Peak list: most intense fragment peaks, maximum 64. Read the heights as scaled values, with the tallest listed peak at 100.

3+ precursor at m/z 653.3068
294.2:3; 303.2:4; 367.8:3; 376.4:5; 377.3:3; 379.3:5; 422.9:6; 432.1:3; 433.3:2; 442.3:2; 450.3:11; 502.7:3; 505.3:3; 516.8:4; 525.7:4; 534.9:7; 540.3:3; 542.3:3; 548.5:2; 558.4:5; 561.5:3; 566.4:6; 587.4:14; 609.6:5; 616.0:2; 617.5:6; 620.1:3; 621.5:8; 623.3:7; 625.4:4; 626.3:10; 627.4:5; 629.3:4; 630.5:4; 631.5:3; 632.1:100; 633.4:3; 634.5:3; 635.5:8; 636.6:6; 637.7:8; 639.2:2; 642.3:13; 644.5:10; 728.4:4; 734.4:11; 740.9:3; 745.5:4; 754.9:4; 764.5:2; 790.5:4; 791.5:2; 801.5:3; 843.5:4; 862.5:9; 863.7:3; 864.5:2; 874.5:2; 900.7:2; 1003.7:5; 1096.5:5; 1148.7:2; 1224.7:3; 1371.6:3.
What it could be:
1) (+229.16)-M(+15.99)YSTDD(-18.01)GVQFHAFGR (strong)
Mods: a TMT 6/10/11-plex tag on the N-terminus, oxidation on M1 and dehydration on D6 | Elemental formula: C84[13C]4H125N22[15N]O26S | Calculated monoisotopic mass: 1956.8991 Da | Mass error: -0.3 ppm | Intensity explained: 23% | Neutral mass: 1956.899 Da | Residues the ladder does not order: M1-Y2, S3-T4, D6-V8, F13-R15
Explained peaks: y5++ 294.2, y3 379.3, y4 450.3, b2 540.3, y10++ 558.4, y5 587.4, y11++ 616.0, b4 728.4, y6 734.4, b11++ 754.9, b12++ 790.5, b5 843.5, y7 862.5, b8 1096.5, b9 1224.7, b10 1371.6

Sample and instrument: The sample was prepared from Homo sapiens. Sample conditions: run type: fraction series; strain: Jurkat; material: cells; health: T-cell acute lymphoblastic leukemia cell line; time: 4 hours; tmt channels: vehicle (DMSO) x3, ALV1 1 µM, ALV2 1 µM; fraction: 12. The protease here was trypsin. The peptide ions were fragmented by CID; the mass spectrometer was Orbitrap Fusion Lumos. MS2 resolution: low (0.5 m/z tolerance).